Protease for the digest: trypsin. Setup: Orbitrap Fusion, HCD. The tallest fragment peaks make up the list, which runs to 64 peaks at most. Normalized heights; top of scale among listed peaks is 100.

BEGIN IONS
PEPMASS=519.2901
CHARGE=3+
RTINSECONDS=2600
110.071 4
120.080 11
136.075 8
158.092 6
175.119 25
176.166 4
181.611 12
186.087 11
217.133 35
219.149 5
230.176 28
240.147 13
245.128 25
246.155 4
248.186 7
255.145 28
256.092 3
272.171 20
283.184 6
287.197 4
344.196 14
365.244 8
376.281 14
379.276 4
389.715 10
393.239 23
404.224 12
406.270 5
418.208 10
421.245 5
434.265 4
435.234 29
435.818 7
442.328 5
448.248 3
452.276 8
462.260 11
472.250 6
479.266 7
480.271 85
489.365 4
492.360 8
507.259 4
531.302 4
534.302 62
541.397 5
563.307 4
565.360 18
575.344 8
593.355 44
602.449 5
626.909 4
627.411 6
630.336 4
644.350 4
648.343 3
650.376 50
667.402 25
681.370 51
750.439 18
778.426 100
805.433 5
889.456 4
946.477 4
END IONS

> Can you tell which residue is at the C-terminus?
R (arginine).

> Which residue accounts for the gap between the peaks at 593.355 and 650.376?
Difference 57.021, in line with glycine (G) (residue mass 57.021).

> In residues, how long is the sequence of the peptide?
11 residues.

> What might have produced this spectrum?
[+229.1629]-YSIGQPFVYPR, confident

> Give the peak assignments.
  120.080 immonium F
  136.075 immonium Y
  158.092 y1-17
  175.119 y1
  186.087 int GQ
  217.133 int PF-28
  245.128 int PF
  255.145 y2-17
  272.171 y2
  344.196 int PFV
  389.715 y6^2
  418.208 y3-17
  435.234 y3
  507.259 int PFVY
  534.302 y4
  575.344 b3-18
  593.355 b3
  650.376 b4
  681.370 y5
  778.426 b5
  889.456 y7-17
  946.477 y8-17

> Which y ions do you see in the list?
y1, y2, y3, y4, y5 and y6.

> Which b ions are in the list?
b3, b4 and b5.

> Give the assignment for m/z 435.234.
That's y3 at m/z 435.234, in other words the last 3 residues (YPR), charge 1+.